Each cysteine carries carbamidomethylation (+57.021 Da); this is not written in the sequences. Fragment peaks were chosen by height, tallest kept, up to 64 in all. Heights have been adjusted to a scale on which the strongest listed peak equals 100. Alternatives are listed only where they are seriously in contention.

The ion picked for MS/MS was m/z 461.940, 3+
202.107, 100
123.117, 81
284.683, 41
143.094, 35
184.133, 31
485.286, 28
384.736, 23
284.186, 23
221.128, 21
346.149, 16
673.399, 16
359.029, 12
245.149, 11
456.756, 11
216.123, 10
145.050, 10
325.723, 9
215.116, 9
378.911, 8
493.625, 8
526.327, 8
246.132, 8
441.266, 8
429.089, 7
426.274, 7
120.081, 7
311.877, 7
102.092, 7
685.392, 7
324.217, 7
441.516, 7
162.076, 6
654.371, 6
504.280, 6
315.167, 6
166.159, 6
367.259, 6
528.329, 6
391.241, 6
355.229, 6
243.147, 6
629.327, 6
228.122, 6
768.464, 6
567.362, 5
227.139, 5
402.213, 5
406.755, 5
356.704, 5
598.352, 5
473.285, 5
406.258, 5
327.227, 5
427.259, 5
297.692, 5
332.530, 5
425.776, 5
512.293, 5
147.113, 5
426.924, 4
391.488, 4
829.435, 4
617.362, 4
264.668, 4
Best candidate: RGANIAALLAASGAK (90%)
Mods: none | Formula: C59H106N20O18 | Monoisotopic mass: 1382.7994 Da | Backbone bonds with an ion: 5 of 14 | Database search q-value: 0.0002 | Protein: K Homology domain-containing protein (Esi_0182_0027, D8LGY3) | Location: 197-211 | Residues whose order the peaks leave open: R1-I5, A10-A14
Fragment assignments:
ion	m/z
y1	147.113
y6	504.280
y7	617.362
b5	512.293
b7	654.371

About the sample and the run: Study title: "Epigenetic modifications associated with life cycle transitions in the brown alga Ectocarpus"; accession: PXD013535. The sample under study is from Ectocarpus siliculosus. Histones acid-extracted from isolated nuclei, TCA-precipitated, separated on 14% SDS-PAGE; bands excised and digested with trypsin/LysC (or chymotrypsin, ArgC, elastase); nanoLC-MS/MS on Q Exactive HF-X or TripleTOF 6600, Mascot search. Sample conditions: strain: Ec32; material: histones from isolated nuclei; extract: acid-extracted histones, SDS-PAGE gel band, protease digest. The protein sample was treated with trypsin for digestion. Note that the data were acquired on Q Exactive HF-X with HCD fragmentation.